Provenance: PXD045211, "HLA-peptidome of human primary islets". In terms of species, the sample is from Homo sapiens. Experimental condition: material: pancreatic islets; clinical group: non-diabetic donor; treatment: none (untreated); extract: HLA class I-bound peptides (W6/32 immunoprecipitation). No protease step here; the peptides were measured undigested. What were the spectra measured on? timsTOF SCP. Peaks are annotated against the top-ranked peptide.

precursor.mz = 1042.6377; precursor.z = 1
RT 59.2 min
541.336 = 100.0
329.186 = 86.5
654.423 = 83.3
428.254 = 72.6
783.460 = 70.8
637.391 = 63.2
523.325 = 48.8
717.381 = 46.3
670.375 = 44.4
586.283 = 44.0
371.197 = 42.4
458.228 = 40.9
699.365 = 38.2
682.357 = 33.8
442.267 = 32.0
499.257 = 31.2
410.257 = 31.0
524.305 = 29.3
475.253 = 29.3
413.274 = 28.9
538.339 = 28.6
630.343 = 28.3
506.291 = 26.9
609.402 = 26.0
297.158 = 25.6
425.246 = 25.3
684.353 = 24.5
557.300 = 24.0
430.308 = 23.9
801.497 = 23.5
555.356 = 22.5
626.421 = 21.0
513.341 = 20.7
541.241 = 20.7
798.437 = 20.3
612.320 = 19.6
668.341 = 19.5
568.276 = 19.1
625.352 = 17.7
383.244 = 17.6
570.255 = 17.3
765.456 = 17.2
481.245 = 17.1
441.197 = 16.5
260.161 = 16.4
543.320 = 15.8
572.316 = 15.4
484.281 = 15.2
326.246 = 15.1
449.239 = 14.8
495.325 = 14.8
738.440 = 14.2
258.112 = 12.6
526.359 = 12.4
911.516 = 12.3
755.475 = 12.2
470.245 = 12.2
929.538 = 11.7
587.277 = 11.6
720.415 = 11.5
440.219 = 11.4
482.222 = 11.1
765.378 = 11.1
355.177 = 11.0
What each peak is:
- b5, 541.34
- internal SQL, 329.19
- b6, 654.42
- internal LVSQ, 428.25
- b7, 783.46
- b6-NH3, 637.39
- b5-H2O, 523.33
- y6, 717.38
- y3-H2O, 371.20
- internal SQLE, 458.23
- y6-H2O, 699.37
- internal QLEQ, 499.26
- b5-NH3, 524.31
- b4, 413.27
- y5, 630.34
- a6, 626.42
- a5, 513.34
- y7-H2O, 798.44
- y5-H2O, 612.32
- b7-H2O, 765.46
- y2, 260.16
- y4-H2O, 484.28
- b3, 326.25
- b8, 911.52
- a7, 755.48
- y8, 929.54
Peptide call: ILVSQLEQL (strong, 90%)
Modifications: none; Formula: C47H83N11O15; Explained intensity: 56%; Bond coverage: 7 of 8; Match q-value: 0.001; From protein: Gamma-tubulin complex component 2 (TUBGCP2, Q9BSJ2); Residues: 305-313; Measured neutral mass: 1041.630 Da